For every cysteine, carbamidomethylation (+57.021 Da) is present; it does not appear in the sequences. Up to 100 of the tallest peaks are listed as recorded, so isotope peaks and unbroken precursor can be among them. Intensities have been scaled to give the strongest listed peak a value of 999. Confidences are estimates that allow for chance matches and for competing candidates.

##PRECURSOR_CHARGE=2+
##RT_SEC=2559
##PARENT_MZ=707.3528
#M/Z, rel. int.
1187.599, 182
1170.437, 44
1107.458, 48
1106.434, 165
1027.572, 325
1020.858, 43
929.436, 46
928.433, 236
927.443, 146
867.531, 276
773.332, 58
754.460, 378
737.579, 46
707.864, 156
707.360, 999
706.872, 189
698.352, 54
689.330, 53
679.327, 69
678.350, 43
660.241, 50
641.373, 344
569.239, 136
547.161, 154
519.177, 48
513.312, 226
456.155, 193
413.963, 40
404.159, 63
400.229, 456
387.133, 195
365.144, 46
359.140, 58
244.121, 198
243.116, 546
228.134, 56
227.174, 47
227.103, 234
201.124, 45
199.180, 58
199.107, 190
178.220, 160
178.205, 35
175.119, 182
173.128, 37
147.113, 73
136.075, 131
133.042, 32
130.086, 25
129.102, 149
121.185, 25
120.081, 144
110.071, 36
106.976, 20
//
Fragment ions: 175.119 = y1 +R, 400.229 = y3 +PQ, 513.312 = y4 +L, 641.373 = y5 +Q, 754.460 = y6 +L, 867.531 = y7 +L, 1027.572 = y8 +C, 1187.599 = y9 +C, 227.103 = b2 +[Delta:H(2)C(2)]-EA, 387.133 = b3 +C, 547.161 = b4 +C, 660.241 = b5 +L, 773.332 = b6 +L, 199.107 = a2, 359.140 = a3, 519.177 = a4, 698.352 = parent-H2O(2+), 707.360 = parent(2+), 199.180 = int LL-CO, 227.174 = int LL, 133.042 = immonium C(cam), 707.864 = parent(2+) iso1
Top candidate: [Delta:H(2)C(2)]-EACCLLQLPQR
Posterior probability: 90%
Calculated monoisotopic mass: 1412.6904 Da; Mass error: +0.4 ppm; Intensity explained: 59%

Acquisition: Run on Orbitrap Fusion ETD, fragmented with HCD. These are synthetic peptides, not a digest.